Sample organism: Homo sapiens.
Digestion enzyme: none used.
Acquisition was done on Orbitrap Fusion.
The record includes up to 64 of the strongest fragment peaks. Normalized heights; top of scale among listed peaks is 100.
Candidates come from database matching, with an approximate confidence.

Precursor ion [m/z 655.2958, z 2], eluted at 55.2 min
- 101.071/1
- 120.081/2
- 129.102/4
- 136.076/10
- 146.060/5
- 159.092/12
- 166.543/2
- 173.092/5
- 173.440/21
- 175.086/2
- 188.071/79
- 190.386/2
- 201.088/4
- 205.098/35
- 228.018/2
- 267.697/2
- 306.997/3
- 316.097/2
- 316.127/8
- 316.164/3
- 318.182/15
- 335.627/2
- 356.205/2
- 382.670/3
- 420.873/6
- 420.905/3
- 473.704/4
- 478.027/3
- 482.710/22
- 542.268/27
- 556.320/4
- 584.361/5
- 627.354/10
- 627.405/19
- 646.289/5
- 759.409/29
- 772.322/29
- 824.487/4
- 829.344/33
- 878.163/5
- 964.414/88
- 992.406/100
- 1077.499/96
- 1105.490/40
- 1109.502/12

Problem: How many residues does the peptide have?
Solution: It contains 11 residues.

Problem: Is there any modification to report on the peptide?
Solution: No reportable modification.

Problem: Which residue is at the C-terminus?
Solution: W, that is, tryptophan.

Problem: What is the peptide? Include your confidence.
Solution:
1. AEGNREDGYLW (99%)

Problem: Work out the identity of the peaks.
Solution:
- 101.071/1 none
- 120.081/2 none
- 129.102/4 none
- 136.076/10 immonium Y
- 146.060/5 none
- 159.092/12 immonium W
- 166.543/2 none
- 173.092/5 a2
- 173.440/21 none
- 175.086/2 none
- 188.071/79 none
- 190.386/2 none
- 201.088/4 b2
- 205.098/35 y1
- 228.018/2 none
- 267.697/2 none
- 306.997/3 none
- 316.097/2 none
- 316.127/8 none
- 316.164/3 none
- 318.182/15 y2
- 335.627/2 none
- 356.205/2 none
- 382.670/3 none
- 420.873/6 none
- 420.905/3 none
- 473.704/4 none
- 478.027/3 none
- 482.710/22 none
- 542.268/27 none
- 556.320/4 none
- 584.361/5 none
- 627.354/10 none
- 627.405/19 none
- 646.289/5 precursor-H2O^2+
- 759.409/29 none
- 772.322/29 b7
- 824.487/4 none
- 829.344/33 b8
- 878.163/5 none
- 964.414/88 a9
- 992.406/100 b9
- 1077.499/96 a10
- 1105.490/40 b10
- 1109.502/12 y9

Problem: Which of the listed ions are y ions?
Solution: y1, y2 and y9.

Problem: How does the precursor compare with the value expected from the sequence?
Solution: The deviation from the calculated m/z of 655.2940 is +2.7 ppm.

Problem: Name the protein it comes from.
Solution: Inositol-trisphosphate 3-kinase C (ITPKC, Q96DU7), residues 658 to 668.

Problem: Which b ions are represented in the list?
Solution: b2, b7, b8, b9 and b10.